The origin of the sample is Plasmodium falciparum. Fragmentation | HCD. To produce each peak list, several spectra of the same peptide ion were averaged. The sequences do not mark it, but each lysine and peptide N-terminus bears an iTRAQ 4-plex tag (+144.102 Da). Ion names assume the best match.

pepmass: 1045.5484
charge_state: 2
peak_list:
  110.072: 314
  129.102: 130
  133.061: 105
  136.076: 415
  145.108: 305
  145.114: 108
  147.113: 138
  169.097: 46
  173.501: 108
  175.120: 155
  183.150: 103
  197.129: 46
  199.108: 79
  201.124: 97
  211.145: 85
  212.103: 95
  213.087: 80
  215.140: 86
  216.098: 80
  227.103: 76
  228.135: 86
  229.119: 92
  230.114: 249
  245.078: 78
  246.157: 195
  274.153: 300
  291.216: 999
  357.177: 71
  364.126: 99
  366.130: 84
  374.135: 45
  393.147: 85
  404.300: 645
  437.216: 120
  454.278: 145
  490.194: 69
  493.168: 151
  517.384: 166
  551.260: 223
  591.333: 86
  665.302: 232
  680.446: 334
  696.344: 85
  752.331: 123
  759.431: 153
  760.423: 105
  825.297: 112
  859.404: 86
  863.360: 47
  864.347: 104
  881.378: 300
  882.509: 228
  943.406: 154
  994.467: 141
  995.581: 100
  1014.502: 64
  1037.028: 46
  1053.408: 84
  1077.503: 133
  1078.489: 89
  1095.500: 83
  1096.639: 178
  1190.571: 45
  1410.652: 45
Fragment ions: 136.076 imm Y, 145.108 whole tag, 197.129 int IT-H2O, 201.124 int IS, 215.140 int IT, 246.157 a1, 274.153 b1, 291.216 y1, 366.130 int SDY, 404.300 y2, 437.216 b2, 517.384 y3, 551.260 b3, 665.302 b4, 680.446 y4, 752.331 b5, 863.360 b6-H2O, 864.347 b6-NH3, 881.378 b6, 882.509 y6, 994.467 b7, 1037.028 precursor-NH3++, 1077.503 b8-H2O, 1078.489 b8-NH3, 1095.500 b8, 1096.639 y8, 1410.652 b11
Top candidate: EYNNSEITISDYILK - 99%
Modifications: only the fixed ones
Calculated monoisotopic mass: 2089.0823 Da
Bond coverage: 13 of 14